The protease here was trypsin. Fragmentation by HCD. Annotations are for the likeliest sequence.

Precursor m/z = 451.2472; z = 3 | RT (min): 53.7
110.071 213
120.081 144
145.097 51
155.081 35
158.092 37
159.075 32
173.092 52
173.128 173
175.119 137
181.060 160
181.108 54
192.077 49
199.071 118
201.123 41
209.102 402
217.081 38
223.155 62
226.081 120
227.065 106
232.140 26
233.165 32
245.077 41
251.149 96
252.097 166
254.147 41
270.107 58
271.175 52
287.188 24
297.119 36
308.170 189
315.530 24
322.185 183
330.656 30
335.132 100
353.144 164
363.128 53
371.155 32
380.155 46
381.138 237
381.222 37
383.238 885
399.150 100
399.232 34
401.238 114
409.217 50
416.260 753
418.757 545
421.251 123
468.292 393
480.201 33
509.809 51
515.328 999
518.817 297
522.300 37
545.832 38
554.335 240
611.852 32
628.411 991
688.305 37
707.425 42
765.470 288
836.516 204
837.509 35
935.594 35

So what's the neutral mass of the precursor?
1350.720 Da, which is the difference m/z − 1.00728 multiplied by 3.

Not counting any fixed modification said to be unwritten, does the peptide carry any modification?
Yes, modified as follows: deamidation on N2.

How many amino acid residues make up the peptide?
13 residues in total.

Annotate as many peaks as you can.
y1+	175.119
y4+	416.260
y5+	515.328
y6+	628.411
y7+	765.470
y7++	383.238
y8+	836.516
y8++	418.757
y9++	468.292
y10++	518.817
y11++	554.335
y12++	611.852
b2+	245.077
y1-NH3+	158.092
y2-NH3+	271.175
y4-NH3+	399.232
y10-H2O++	509.809
b2-H2O+	227.065
b4-H2O+	399.150
a2+	217.081
internal AT-CO	145.097
internal AT-H2O	155.081
internal AT	173.092
internal TV-CO	173.128
internal AH-CO	181.108
internal TV	201.123
internal AH	209.102
internal HL-CO	223.155
internal HL	251.149
internal VAH	308.170
internal AHL	322.185
internal TVAH	409.217
internal VAHL	421.251
Imm-H	110.071

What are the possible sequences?
EN[+0.9840]ATVAHLVGALR [very high, 99%]